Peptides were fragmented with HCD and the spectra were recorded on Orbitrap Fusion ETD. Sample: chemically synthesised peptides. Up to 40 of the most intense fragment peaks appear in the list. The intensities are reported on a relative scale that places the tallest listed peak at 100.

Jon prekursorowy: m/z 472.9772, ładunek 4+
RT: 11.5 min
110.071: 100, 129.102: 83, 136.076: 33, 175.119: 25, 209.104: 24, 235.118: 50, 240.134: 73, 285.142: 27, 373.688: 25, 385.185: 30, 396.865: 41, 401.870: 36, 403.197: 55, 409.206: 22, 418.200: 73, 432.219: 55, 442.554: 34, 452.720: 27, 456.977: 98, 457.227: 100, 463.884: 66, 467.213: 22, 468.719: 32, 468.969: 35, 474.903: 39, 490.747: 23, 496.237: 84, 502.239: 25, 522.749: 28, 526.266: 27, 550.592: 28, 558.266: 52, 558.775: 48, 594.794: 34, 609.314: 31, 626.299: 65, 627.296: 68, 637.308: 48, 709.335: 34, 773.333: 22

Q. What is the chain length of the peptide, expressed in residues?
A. It contains 16 residues.

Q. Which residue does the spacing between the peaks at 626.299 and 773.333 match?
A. A residue mass of 147.035, that of methionine (M) with oxidation, matches the observed gap of 147.034.

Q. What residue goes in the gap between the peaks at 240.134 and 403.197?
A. The gap equals 163.063 and corresponds to tyrosine (Y), which has a residue mass of 163.063.

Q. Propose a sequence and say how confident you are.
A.
* [-17.0265]-QKYPHHASAIM[+15.9949]GHQER (0.99)

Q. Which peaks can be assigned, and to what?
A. 457.227 is precursor-CH4SO++++ isotope | 110.071 is Imm-H | 456.977 is precursor-CH4SO++++ | 496.237 is y13+++ | 240.134 is b2 | 418.200 is y11+++ | 463.884 is y12+++ | 626.299 is y5 | 403.197 is b3 | 432.219 is y3 | 558.266 is y10++ | 235.118 is int(PH) | 558.775 is b10++ | 637.308 is b5 | 468.969 is precursor-NH3++++ isotope | 709.335 is y6-CH4SO | 136.076 is Imm-Y | 468.719 is precursor-NH3++++ | 609.314 is a5 | 385.185 is b3-H2O | 522.749 is y9++ | 550.592 is y14+++ | 285.142 is y4++ | 526.266 is y10-CH4SO++ | 502.239 is b9++ | 175.119 is y1 | 209.104 is int(HA) | 490.747 is y9-CH4SO++ | 773.333 is y6